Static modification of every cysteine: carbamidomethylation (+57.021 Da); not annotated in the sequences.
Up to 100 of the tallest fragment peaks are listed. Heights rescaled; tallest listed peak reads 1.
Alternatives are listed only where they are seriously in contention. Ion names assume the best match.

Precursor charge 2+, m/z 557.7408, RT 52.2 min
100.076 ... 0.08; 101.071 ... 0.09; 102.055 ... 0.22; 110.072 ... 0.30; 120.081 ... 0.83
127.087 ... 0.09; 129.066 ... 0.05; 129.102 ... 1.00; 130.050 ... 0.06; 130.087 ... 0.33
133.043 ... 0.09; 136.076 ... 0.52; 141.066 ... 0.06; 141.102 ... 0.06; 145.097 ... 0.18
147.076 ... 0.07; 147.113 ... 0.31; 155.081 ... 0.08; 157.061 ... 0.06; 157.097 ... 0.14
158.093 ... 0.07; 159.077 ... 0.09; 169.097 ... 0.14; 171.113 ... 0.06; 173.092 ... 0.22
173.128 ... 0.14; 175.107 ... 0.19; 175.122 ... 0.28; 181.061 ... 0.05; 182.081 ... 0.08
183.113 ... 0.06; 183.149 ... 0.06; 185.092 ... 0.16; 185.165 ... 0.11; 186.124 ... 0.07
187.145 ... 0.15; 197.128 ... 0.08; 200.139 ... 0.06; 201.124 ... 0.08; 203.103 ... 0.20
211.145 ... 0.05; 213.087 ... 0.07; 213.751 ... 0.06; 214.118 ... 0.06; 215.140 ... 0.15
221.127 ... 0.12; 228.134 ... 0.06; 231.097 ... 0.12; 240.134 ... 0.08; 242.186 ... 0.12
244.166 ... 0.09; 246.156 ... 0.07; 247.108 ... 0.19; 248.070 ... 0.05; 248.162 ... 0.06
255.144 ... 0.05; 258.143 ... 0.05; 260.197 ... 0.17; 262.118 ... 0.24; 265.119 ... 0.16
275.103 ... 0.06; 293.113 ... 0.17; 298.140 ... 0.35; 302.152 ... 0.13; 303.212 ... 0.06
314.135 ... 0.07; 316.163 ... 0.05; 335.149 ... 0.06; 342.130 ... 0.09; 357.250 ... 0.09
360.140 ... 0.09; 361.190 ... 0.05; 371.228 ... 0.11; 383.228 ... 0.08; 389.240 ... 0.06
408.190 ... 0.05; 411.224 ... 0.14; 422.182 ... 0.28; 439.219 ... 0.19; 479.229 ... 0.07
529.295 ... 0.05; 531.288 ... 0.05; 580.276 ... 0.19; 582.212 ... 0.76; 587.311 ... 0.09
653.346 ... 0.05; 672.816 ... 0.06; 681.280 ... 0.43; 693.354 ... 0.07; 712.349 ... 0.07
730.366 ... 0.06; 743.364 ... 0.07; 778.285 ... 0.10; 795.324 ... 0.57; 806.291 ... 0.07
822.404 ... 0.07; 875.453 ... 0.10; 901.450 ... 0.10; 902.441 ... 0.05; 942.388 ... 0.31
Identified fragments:
335.149 y2 +CR
422.182 y3 +S
582.212 y4 +C
681.280 y5 +V
795.324 y6 +N
942.388 y7 +F
173.092 b2 +AT
158.093 y1-NH3
155.081 b2-H2O
302.152 b3-H2O
145.097 a2
120.081 immonium F
133.043 immonium C(cam)
Proposed peptides:
  ATFNVCSCR	confident
Mods: only the fixed ones; Molecular formula: C44H71N15O15S2; Monoisotopic mass: 1113.4695 Da; Precursor mass error: -2.2 ppm; Share of listed intensity explained: 28%; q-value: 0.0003; Neutral mass: 1113.467 Da; Order not shown by the fragments: A1-T2, C8-R9

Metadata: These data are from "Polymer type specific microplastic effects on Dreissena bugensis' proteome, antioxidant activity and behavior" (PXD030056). Taxon: Dreissena rostriformis bugensis. Conditions of this sample: material: digestive gland. Proteins were digested with trypsin. The instrument in this experiment was Q Exactive HF-X.